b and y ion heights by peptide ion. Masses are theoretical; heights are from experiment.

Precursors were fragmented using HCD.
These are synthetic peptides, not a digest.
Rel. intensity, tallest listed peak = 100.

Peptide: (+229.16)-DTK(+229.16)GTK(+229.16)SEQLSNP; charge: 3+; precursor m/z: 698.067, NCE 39
1. 116.071(100%) y1
2. 230.114(13%) y2
3. 345.197(53%) b1
4. 402.255(6%) b3++
5. 430.766(3%) b4++
6. 446.245(6%) b2
7. 659.919(14%) b6++
8. 703.435(8%) b7++
9. 767.956(26%) b8++
10. 803.503(8%) b3
11. 823.978(3%) y11++
12. 831.985(36%) b9++
13. 888.527(11%) b10++
14. 932.043(6%) b11++
15. 989.065(3%) b12++

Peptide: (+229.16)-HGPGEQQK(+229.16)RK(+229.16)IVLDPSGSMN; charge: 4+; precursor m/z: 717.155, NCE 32
1. 133.061(32%) y1
2. 264.101(10%) y2
3. 367.229(4%) b1
4. 408.155(1%) y4
5. 424.251(1%) b2
6. 592.240(13%) y6
7. 682.756(2%) b12+++
8. 707.367(3%) b5
9. 720.451(4%) b13+++
10. 758.793(100%) b14+++
11. 820.155(3%) b16+++
12. 833.797(2%) y19+++
13. 839.162(11%) b17+++
14. 868.173(25%) b18+++
15. 911.853(9%) b19+++
16. 1137.686(2%) b14++

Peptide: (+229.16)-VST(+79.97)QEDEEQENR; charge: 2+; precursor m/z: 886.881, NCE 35
1. 175.119(31%) y1
2. 289.162(60%) y2
3. 329.239(100%) b1
4. 416.271(39%) b2
5. 418.204(11%) y3
6. 546.263(40%) y4
7. 597.285(4%) b3
8. 675.306(29%) y5
9. 804.348(83%) y6
10. 854.386(13%) b5
11. 919.375(25%) y7
12. 969.413(17%) b6
13. 1048.418(18%) y8
14. 1098.455(7%) b7
15. 1176.476(44%) y9
16. 1227.498(9%) b8
17. 1355.557(3%) b9
18. 1444.522(4%) y11
19. 1484.599(5%) b10
20. 1598.642(3%) b11

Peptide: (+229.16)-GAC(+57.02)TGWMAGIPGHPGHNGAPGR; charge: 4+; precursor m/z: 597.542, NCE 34
1. 175.119(6%) y1
2. 329.193(8%) y3
3. 354.680(3%) y7++
4. 385.192(6%) y12+++
5. 400.230(1%) y4
6. 431.718(29%) y9++
7. 457.252(5%) y5
8. 500.247(10%) y10++
9. 518.259(7%) b3
10. 528.758(4%) y11++
11. 571.295(6%) y6
12. 577.284(100%) y12++
13. 619.307(11%) b4
14. 633.826(4%) y13++
15. 662.337(15%) y14++
16. 676.329(62%) b5
17. 697.855(18%) y15++
18. 708.354(3%) y7
19. 763.366(6%) b13++
20. 765.375(5%) y8
21. 862.428(86%) y9
22. 993.448(3%) b7
23. 994.464(2%) b18++
24. 999.487(1%) y10
25. 1056.508(2%) y11
26. 1064.485(1%) b8
27. 1121.507(7%) b9
28. 1153.561(8%) y12

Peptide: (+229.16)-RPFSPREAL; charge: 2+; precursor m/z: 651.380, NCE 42
1. 132.102(8%) y1
2. 203.139(9%) y2
3. 359.216(5%) b4++
4. 386.271(52%) b1
5. 485.793(21%) b6++
6. 550.314(15%) b7++
7. 585.336(16%) y5
8. 585.833(10%) b8++
9. 717.424(5%) b4
10. 814.477(5%) b5
11. 819.436(6%) y7
12. 916.489(100%) y8

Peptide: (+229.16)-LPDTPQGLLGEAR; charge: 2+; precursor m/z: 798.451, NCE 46
1. 175.119(76%) y1
2. 246.156(89%) y2
3. 343.254(100%) b1
4. 375.199(5%) y3
5. 422.238(2%) y8++
6. 432.220(16%) y4
7. 440.307(3%) b2
8. 545.304(13%) y5
9. 555.334(58%) b3
10. 656.382(34%) b4
11. 658.388(7%) y6
12. 715.410(18%) y7
13. 843.468(7%) y8
14. 881.493(4%) b6
15. 938.514(11%) b7
16. 940.521(24%) y9
17. 1041.569(29%) y10
18. 1051.599(2%) b8
19. 1156.596(3%) y11
20. 1253.648(12%) y12

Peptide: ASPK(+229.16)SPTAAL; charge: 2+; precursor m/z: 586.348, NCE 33
1. 132.102(16%) y1
2. 159.076(20%) b2
3. 203.139(26%) y2
4. 256.129(2%) b3
5. 274.176(9%) y3
6. 350.713(9%) b5++
7. 375.224(5%) y4
8. 399.240(6%) b6++
9. 449.763(41%) b7++
10. 472.277(43%) y5
11. 485.282(92%) b8++
12. 507.313(100%) y8++
13. 520.801(63%) b9++
14. 550.829(10%) y9++
15. 559.309(12%) y6
16. 613.387(43%) b4
17. 700.419(57%) b5
18. 898.520(18%) b7
19. 916.567(5%) y7
20. 969.557(9%) b8
21. 1013.619(21%) y8
22. 1040.594(3%) b9

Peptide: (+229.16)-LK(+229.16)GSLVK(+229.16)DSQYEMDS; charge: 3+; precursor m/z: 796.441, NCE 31
1. 106.050(4%) y1
2. 221.077(32%) y2
3. 343.254(20%) b1
4. 350.760(20%) b2++
5. 352.117(20%) y3
6. 379.270(8%) b3++
7. 422.786(24%) b4++
8. 479.328(28%) b5++
9. 481.160(4%) y4
10. 528.863(20%) b6++
11. 644.223(8%) y5
12. 700.512(4%) b2
13. 707.492(24%) b7++
14. 765.005(100%) b8++
15. 808.521(16%) b9++
16. 859.314(4%) y7
17. 872.550(52%) b10++
18. 954.082(24%) b11++
19. 1018.603(60%) b12++
20. 1023.035(4%) y14++
21. 1084.124(12%) b13++
22. 1331.599(4%) y9

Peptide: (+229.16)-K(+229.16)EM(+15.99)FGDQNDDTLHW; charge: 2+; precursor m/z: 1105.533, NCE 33
1. 205.097(5%) y1
2. 342.156(100%) y2
3. 455.240(8%) y3
4. 556.288(12%) y4
5. 587.428(15%) b1
6. 655.844(2%) b7++
7. 671.315(8%) y5
8. 712.866(2%) b8++
9. 716.471(14%) b2
10. 770.379(8%) b9++
11. 786.342(3%) y6
12. 827.893(26%) b10++
13. 863.506(2%) b3
14. 878.417(32%) b11++
15. 900.385(2%) y7
16. 934.959(24%) b12++
17. 1003.488(16%) b13++
18. 1028.443(7%) y8
19. 1182.623(11%) b6
20. 1347.560(2%) y11
21. 1539.751(2%) b9
22. 1654.778(2%) b10

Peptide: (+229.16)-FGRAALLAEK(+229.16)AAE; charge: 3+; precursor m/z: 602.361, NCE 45
1. 148.060(58%) y1
2. 219.098(29%) y2
3. 295.684(100%) b3++
4. 331.203(21%) b4++
5. 366.721(55%) b5++
6. 377.239(45%) b1
7. 423.263(63%) b6++
8. 434.260(45%) b2
9. 479.805(61%) b7++
10. 515.324(47%) b8++
11. 579.845(61%) b9++
12. 590.361(18%) b3
13. 647.393(87%) y4
14. 661.398(21%) b4
15. 714.922(13%) y12++
16. 732.435(26%) b5
17. 776.435(42%) y5
18. 845.519(32%) b6
19. 847.472(79%) y6
20. 958.604(21%) b7
21. 960.556(39%) y7
22. 1029.641(21%) b8
23. 1158.683(45%) b9

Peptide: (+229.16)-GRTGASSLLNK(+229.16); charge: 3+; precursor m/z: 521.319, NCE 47
1. 222.150(10%) b2++
2. 287.192(10%) b1
3. 301.185(4%) b4++
4. 336.703(5%) b5++
5. 376.276(76%) y1
6. 380.219(8%) b6++
7. 423.735(33%) b7++
8. 443.293(4%) b2
9. 480.277(21%) b8++
10. 490.319(100%) y2
11. 536.819(7%) b9++
12. 593.841(6%) b10++
13. 601.362(3%) b4
14. 603.403(47%) y3
15. 716.487(6%) y4
16. 759.431(4%) b6
17. 803.519(5%) y5
18. 846.463(18%) b7
19. 890.551(6%) y6
20. 959.547(10%) b8
21. 1186.674(4%) b10